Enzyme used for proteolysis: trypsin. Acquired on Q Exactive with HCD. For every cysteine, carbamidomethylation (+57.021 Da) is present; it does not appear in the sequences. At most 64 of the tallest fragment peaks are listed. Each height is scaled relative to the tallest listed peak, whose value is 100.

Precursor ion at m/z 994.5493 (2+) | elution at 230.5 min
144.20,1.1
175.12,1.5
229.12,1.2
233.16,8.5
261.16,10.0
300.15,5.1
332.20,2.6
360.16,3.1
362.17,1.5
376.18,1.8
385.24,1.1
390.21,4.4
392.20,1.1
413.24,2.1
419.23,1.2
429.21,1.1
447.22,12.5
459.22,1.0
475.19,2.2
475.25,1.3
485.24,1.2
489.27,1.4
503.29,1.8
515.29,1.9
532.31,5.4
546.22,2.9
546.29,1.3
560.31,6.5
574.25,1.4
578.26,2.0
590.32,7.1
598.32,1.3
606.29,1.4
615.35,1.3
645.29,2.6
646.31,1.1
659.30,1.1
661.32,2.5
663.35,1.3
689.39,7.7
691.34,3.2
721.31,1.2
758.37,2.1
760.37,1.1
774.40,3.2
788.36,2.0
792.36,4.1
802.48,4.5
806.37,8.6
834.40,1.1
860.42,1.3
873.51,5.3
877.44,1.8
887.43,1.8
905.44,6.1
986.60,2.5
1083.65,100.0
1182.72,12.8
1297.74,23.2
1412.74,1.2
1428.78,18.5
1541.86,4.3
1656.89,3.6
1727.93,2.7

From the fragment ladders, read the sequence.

The neutral mass is 1987.084 Da for the 2+ precursor at m/z 994.5493.

We read the y series from the C-terminus, starting from water plus a proton (19.018):
y1 175.12: +156.10 = R
y(n) 390.21: +215.09 = possibly N + T, or Q + S
y(n) 503.29: +113.08 = L/I
y(n) 590.32: +87.03 = S
y(n) 689.39: +99.07 = V
y(n) 802.48: +113.09 = L/I
y(n) 873.51: +71.03 = A
y(n) 986.60: +113.09 = L/I
y(n) 1083.65: +97.05 = P
y(n) 1182.72: +99.07 = V
y(n) 1297.74: +115.02 = D
y(n) 1428.78: +131.04 = M
y(n) 1541.86: +113.08 = L/I
y(n) 1656.89: +115.03 = D
y(n) 1727.93: +71.04 = A
Subtracting the last y ion from MH+: 260.16 = possibly F + L/I

b series from the N-terminal end, starting value H+ (1.007):
b2 261.16: +260.15 = possibly F + L/I
b3 332.20: +71.04 = A
b4 447.22: +115.02 = D
b5 560.31: +113.09 = L/I
b6 691.34: +131.03 = M
b7 806.37: +115.03 = D
b8 905.44: +99.07 = V

Sequence with mass gaps: <gap 260.15>ADLMDVPLALVSL<gap 215.09>R. Read L as L or I.

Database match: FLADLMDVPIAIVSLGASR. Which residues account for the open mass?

Gap 260.15 -> FL (260.152)
Gap 215.09 -> GAS (215.091)
Peptide mass: 1987.081 Da (calculated).

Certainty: almost certain, 99%
Ion assignments:
y1 175.12
y4 390.21
y5 503.29
y6 590.32
y7 689.39
y8 802.48
y9 873.51
y10 986.60
y11 1083.65
y12 1182.72
y13 1297.74
y14 1428.78
y15 1541.86
y16 1656.89
y17 1727.93
b2 261.16
b3 332.20
b4 447.22
b5 560.31
b6 691.34
b7 806.37
b8 905.44
b4-H2O 429.21
b7-H2O 788.36
b8-H2O 887.43
a2 233.16
a4 419.23
a5 532.31
a6 663.35
a8 877.44
int. DL 229.12
int. LAD 300.15
int. DLM 360.16
int. LADL 413.24
int. LMDV 459.22
int. DLMD 475.19